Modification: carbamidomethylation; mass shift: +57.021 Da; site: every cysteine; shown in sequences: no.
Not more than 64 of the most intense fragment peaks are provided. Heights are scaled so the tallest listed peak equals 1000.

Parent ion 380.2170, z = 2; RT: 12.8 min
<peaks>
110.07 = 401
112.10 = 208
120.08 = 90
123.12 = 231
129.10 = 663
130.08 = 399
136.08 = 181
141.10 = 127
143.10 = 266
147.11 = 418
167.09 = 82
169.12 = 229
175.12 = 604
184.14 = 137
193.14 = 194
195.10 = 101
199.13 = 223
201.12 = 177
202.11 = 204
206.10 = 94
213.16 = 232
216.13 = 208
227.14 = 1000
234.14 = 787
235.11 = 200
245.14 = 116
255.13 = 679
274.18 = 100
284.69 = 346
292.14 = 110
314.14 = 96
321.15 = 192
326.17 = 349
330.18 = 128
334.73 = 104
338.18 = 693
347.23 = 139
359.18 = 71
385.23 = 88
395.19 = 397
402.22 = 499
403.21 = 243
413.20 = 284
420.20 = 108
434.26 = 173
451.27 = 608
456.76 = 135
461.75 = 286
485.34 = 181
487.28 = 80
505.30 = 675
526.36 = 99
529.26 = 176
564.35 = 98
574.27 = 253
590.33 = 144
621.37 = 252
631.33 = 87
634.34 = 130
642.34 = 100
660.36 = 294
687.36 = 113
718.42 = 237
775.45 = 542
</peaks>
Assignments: 147.11 -> y1 | 234.14 -> y2 | 347.23 -> y3 | 434.26 -> y4 | 505.30 -> y5 | 634.34 -> y6 | 255.13 -> b2 | 326.17 -> b3 | 413.20 -> b4 | 130.08 -> y1-NH3 | 216.13 -> y2-H2O | 395.19 -> b4-H2O | 227.14 -> a2
Best hit: [Delta:H(2)C(2)]-VEASISK
P(correct): 0.80
Other candidates: none of these [0.20]
Neutral mass: 758.419 Da

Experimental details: Sampled organism(s): Homo sapiens. The digestion used trypsin. The spectra were recorded on Orbitrap Exploris 480.